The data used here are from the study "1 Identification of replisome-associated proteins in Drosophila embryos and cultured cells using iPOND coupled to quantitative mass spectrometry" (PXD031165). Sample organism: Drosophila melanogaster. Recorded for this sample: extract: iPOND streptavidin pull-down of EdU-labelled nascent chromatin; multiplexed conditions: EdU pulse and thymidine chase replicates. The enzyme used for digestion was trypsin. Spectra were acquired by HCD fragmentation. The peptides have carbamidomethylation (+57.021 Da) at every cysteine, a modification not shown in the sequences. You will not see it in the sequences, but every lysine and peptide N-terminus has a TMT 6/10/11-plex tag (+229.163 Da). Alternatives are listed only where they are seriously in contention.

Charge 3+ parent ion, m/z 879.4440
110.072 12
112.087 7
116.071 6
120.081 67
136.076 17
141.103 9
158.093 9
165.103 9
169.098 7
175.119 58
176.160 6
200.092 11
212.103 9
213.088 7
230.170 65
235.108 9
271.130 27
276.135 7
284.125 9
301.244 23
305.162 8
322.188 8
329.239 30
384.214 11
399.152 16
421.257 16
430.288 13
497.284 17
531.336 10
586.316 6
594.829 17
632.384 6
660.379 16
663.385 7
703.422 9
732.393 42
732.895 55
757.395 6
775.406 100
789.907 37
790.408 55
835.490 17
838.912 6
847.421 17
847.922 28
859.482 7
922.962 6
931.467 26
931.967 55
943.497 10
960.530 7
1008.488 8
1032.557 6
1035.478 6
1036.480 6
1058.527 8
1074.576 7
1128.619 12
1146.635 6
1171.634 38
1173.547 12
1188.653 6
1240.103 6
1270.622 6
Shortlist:
  VTTEDPAN(+0.98)DFQPNTGRLEVFR: firm
Molecular formula: C112[13C]4H179N30[15N]O39
Calculated monoisotopic mass: 2635.3081 Da
Error: +0.8 ppm
Matched intensity: 82%
Protein: Pyruvate carboxylase (Pcb, Q0E9E2)
Organism: Drosophila melanogaster
Neutral mass: 2635.310 Da
Stretches of unproven order: P6-A7, F10-Q11, P12-R16, L17-E18
Fragment matches: immonium R-NH3 at 112.087 | immonium F at 120.081 | int. PA-CO at 141.103 | y1-NH3 at 158.093 | int. PA at 169.098 | y1 at 175.119 | int. PN at 212.103 | int. DP at 213.088 | whole tag at 230.170 | int. FQ at 276.135 | int. DPA at 284.125 | a1 at 301.244 | y2-NH3 at 305.162 | y2 at 322.188 | b1 at 329.239 | int. DPAN(+0.98) at 399.152 | y3 at 421.257 | b2 at 430.288 | b3 at 531.336 | y10-NH3^2+ at 586.316 | y10^2+ at 594.829 | a4 at 632.384 | b4 at 660.379 | y5 at 663.385 | y12^2+ at 732.393 | y12^2+ isotope at 732.895 | b5-H2O at 757.395 | b5 at 775.406 | y13^2+ at 789.907 | y13^2+ isotope at 790.408 | y14-NH3^2+ at 838.912 | y14^2+ at 847.421 | y14^2+ isotope at 847.922 | y7-NH3 at 859.482 | y16-NH3^2+ at 922.962 | y16^2+ at 931.467 | y16^2+ isotope at 931.967 | b7 at 943.497 | y8-NH3 at 960.530 | b8 at 1058.527 | y9-NH3 at 1074.576 | y10-NH3 at 1171.634 | b9 at 1173.547 | y10 at 1188.653